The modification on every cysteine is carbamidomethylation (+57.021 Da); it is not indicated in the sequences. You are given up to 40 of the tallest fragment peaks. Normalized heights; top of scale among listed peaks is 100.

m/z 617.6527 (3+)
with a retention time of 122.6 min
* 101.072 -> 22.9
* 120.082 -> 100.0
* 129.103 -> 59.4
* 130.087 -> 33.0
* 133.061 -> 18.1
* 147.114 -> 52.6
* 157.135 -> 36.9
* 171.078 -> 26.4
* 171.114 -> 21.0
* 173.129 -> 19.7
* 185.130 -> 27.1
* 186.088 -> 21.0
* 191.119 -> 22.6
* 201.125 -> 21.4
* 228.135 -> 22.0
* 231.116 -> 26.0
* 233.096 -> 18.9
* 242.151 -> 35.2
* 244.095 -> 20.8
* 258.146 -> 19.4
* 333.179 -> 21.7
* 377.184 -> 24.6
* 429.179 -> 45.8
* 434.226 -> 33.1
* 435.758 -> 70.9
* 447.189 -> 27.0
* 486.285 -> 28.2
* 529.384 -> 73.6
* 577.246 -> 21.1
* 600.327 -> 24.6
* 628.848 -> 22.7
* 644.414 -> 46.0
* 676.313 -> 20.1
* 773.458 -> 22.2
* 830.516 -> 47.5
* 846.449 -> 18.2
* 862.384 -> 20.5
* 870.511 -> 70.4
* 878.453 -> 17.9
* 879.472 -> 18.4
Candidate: QSFTMVADTPEN[Deamidated]LRLK (very likely)
Formula: C80H131N21O27S
Calculated mass: 1849.9244 Da
Mass error: +6.4 ppm
Cleavages seen: 7 of 15
Species: Homo sapiens
Precursor neutral mass: 1849.936 Da
Residues whose order the peaks leave open: Q1-M5, V6-D8, L13-L15
Fragment ions: [(120.082, "Imm-F"), (529.384, "y4"), (435.758, "y7++"), (870.511, "y7"), (129.103, "y1-H2O"), (147.114, "y1"), (644.414, "y5"), (130.087, "y1-NH3"), (486.285, "y8++"), (447.189, "b4-NH3"), (231.116, "internal MV"), (101.072, "a1"), (628.848, "y11++"), (773.458, "y6"), (577.246, "b5-H2O"), (171.114, "internal VA"), (862.384, "b8-H2O"), (676.313, "b6-H2O"), (233.096, "internal TM")]

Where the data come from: Source species: Homo sapiens. Sample conditions: method: Q Exactive, LC-MS/MS. The enzyme used for digestion was trypsin. Ions fragmented via HCD.